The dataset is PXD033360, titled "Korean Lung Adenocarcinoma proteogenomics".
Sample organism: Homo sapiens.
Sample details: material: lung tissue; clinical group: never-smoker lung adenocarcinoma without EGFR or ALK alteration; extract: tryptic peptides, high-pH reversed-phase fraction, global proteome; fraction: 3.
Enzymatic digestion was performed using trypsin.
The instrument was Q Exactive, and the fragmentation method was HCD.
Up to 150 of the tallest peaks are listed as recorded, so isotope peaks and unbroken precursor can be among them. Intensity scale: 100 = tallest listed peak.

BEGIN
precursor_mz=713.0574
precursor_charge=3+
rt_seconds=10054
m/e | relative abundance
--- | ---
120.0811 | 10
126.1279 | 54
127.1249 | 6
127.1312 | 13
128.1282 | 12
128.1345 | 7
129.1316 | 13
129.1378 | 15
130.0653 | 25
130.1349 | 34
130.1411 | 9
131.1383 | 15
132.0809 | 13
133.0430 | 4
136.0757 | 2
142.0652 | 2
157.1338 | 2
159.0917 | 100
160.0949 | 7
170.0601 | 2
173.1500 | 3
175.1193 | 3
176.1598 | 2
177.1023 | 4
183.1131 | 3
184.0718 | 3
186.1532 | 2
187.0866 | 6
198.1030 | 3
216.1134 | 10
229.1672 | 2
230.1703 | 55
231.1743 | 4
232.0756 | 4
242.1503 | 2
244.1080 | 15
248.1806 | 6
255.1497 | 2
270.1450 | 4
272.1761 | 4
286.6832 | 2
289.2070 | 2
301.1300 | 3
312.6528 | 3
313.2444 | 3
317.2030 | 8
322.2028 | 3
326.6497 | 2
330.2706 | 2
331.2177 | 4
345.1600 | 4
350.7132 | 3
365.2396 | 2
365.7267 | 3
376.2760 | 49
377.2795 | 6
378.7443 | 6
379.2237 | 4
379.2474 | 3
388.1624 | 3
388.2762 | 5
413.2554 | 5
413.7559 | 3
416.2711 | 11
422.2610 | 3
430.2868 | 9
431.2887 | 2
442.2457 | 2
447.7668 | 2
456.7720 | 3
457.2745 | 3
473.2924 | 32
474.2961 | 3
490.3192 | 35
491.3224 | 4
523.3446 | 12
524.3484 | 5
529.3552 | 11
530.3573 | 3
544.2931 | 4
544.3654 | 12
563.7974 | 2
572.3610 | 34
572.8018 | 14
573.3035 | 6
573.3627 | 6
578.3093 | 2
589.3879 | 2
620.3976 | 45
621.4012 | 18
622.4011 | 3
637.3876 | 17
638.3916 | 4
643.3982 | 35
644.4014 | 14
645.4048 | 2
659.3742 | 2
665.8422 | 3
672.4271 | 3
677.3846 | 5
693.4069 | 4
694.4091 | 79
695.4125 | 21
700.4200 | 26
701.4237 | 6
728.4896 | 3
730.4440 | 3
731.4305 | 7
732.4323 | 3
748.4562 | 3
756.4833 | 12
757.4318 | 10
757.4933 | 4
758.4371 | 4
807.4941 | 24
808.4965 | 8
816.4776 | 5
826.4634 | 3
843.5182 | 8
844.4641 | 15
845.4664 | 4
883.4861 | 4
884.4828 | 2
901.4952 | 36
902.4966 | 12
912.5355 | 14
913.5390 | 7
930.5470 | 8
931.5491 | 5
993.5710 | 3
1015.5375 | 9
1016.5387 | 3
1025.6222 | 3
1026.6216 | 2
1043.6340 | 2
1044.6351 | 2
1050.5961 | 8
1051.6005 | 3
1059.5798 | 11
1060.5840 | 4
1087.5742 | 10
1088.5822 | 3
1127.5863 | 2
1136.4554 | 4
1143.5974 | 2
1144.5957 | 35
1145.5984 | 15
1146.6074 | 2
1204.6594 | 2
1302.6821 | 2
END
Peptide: [TMT6plex]-SVGVQGSGWGWLGFNK[TMT6plex]
Confidence in the match: 99%
Modified residues: a TMT 6/10/11-plex tag on the N-terminus and a TMT 6/10/11-plex tag on K16; Formula: C94[13C]8H151N23[15N]2O25; Precursor mass error: -0.9 ppm; Intensity explained: 64%; Cleavages seen: 13 of 15; Observed mass: 2136.150 Da; Specificity: one end was not made by the enzyme
Fragment annotation: 120.0811 (imm(F)); 126.1279 (reporter ion); 127.1249 (reporter ion); 127.1312 (reporter ion); 128.1282 (reporter ion); 128.1345 (reporter ion); 129.1316 (reporter ion); 129.1378 (reporter ion); 130.1349 (reporter ion); 130.1411 (reporter ion); 131.1383 (reporter ion); 159.0917 (imm(W)); 160.0949 (imm(W) iso1); 216.1134 (int(GW-CO)); 230.1703 (cleaved tag); 231.1743 (cleaved tag iso1); 244.1080 (int(GW)); 289.2070 (a1); 301.1300 (int(GWG)); 317.2030 (b1); 376.2760 (y1); 377.2795 (y1 iso1); 388.1624 (int(GSGW)); 388.2762 (a2); 416.2711 (b2); 473.2924 (b3); 474.2961 (b3 iso1); 490.3192 (y2); 491.3224 (y2 iso1); 544.3654 (a4); 572.3610 (b4); 573.3627 (b4 iso1); 637.3876 (y3); 638.3916 (y3 iso1); 672.4271 (a5); 677.3846 (y4-NH3); 694.4091 (y4); 695.4125 (y4 iso1); 700.4200 (b5); 701.4237 (b5 iso1); 807.4941 (y5); 808.4965 (y5 iso1); 826.4634 (b7-H2O); 883.4861 (b8-H2O); 884.4828 (b8-H2O iso1); 901.4952 (b8); 902.4966 (b8 iso1); 993.5710 (y6); 1050.5961 (y7); 1051.6005 (y7 iso1); 1059.5798 (a9); 1060.5840 (a9 iso1); 1087.5742 (b9); 1088.5822 (b9 iso1); 1144.5957 (b10); 1145.5984 (b10 iso1); 1146.6074 (b10 iso2)